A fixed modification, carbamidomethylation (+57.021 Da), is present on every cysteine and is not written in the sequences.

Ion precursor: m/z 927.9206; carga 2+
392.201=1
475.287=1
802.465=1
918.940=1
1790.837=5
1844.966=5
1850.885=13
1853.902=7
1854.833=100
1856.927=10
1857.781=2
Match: M[Oxidation]KEEDW[Dioxidation]DAVLDTNLK
Estimated probability: 35%
Annotated peaks:
1854.833,precursor
475.287,y4
802.465,y7

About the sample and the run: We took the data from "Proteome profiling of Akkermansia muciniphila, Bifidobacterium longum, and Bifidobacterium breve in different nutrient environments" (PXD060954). The origin of the sample is Akkermansia muciniphila ATCC BAA-835. Sample conditions: strain: ATCC BAA-835; treatment: monoculture; medium: BHI base medium; material: cell pellet; time: 24 h. enzyme=trypsin. Measured on timsTOF Pro.